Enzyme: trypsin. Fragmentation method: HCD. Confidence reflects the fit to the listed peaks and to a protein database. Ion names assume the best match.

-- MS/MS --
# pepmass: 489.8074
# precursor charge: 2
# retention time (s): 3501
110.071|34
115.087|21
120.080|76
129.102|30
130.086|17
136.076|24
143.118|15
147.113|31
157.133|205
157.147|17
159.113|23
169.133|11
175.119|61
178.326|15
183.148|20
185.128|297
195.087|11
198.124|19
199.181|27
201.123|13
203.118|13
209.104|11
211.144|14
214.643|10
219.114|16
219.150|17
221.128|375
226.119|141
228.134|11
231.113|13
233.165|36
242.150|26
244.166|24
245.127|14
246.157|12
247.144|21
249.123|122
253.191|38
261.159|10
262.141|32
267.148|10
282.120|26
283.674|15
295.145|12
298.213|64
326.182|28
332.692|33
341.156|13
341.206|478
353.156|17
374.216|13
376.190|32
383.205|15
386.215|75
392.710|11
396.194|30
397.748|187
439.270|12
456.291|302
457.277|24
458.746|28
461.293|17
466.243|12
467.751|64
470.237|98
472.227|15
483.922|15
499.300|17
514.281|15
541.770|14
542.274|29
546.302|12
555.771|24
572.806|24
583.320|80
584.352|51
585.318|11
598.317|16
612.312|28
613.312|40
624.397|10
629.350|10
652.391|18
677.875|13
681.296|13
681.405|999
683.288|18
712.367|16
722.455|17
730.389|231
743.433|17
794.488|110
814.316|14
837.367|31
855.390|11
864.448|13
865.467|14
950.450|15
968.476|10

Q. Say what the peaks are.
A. 175.119 = y1, 246.157 = y2, 456.291 = y4, 584.352 = y5, 681.405 = y6, 341.206 = y6^2, 794.488 = y7, 397.748 = y7^2, 185.128 = b2, 298.213 = b3, 439.270 = y4-NH3, 332.692 = y6-NH3^2, 157.133 = a2, 183.148 = int. LP-CO, 198.124 = int. PQ-CO, 211.144 = int. LP, 226.119 = int. PQ

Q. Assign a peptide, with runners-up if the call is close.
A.
* ALLPQPLAR (confidence 99%)
Another precursor seems to contribute: TFFISGHAV/2 at m/z 489.76, with 249.123 = b2, 326.182 = y3, 383.205 = y4, 396.194 = b3, 470.237 = y5, 583.320 = y6, 730.389 = y7